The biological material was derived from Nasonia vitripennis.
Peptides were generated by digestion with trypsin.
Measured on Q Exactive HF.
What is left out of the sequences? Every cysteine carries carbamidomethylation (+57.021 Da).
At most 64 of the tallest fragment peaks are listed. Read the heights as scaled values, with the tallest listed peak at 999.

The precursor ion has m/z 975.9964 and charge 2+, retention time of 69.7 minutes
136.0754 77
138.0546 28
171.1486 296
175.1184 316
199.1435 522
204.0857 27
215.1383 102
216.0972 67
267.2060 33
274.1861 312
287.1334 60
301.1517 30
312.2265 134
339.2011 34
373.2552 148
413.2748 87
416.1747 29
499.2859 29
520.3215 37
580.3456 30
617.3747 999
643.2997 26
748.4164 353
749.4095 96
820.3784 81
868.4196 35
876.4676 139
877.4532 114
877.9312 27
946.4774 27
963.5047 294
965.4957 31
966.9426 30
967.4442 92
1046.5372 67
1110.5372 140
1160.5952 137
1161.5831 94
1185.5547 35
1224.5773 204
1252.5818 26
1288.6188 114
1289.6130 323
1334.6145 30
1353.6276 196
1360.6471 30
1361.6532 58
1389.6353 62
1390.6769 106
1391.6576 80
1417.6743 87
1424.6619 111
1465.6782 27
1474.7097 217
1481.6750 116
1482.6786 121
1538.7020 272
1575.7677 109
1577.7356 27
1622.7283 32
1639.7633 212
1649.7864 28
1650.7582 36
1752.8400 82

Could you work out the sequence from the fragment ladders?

The precursor has m/z 975.9964 and charge 2+, which gives a neutral mass of 1949.978 Da.

Stepping through the y ions from the C-terminus, beginning from water plus a proton (19.018):
y1 175.1184: +156.1006 = R
y2 274.1861: +99.0677 = V
y3 373.2552: +99.0691 = V
y4 520.3215: +147.0663 = F
y5 617.3747: +97.0532 = P
y6 748.4164: +131.0417 = M
y7 876.4676: +128.0512 = Q
y8 963.5047: +87.0371 = S
y9 1110.5372: +147.0325 = M(+15.99)
y10 1224.5773: +114.0401 = N
y11 1353.6276: +129.0503 = E
y12 1424.6619: +71.0343 = A
y13 1481.6750: +57.0131 = G
y14 1538.7020: +57.0270 = G
y15 1639.7633: +101.0613 = T
y16 1752.8400: +113.0767 = L/I
What is left from the last y ion to MH+: 198.15 = perhaps V + V

From a start of one proton (1.007), the b ions read from the N-terminal end:
b2 199.1435: +198.1362 = perhaps V + V
b3 312.2265: +113.0830 = L/I
b4 413.2748: +101.0483 = T
b(n) 1334.6145: +921.3397 = a gap of unknown composition

Partial sequence: [198.1362]LTGGAENM(+15.99)SQMPFVVR. Mass does not tell L from I, so L stands for either.

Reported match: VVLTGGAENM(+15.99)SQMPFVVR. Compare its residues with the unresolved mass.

198.1362: VV, 198.137 by calculation
Calculated mass 1949.970 Da; observed 1949.978 Da.

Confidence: 0.99
Peak assignments:
- y(1)+, 175.1184
- y(2)+, 274.1861
- y(3)+, 373.2552
- y(4)+, 520.3215
- y(5)+, 617.3747
- y(6)+, 748.4164
- y(7)+, 876.4676
- y(8)+, 963.5047
- y(9)+, 1110.5372
- y(10)+, 1224.5773
- y(11)+, 1353.6276
- y(12)+, 1424.6619
- y(13)+, 1481.6750
- y(14)+, 1538.7020
- y(15)+, 1639.7633
- y(15)++, 820.3784
- y(16)+, 1752.8400
- b(2)+, 199.1435
- b(3)+, 312.2265
- b(4)+, 413.2748
- b(13)+, 1334.6145
- y(8)-NH3+, 946.4774
- y(9)-CH4SO+, 1046.5372
- y(14)-CH4SO+, 1474.7097
- y(15)-NH3+, 1622.7283
- b(7)-H2O+, 580.3456
- b(12)-H2O+, 1185.5547
- a(2)+, 171.1486
- LT internal, 215.1383
- SQ internal, 216.0972
- TGGA internal, 287.1334
- y(13)+ M+1, 1482.6786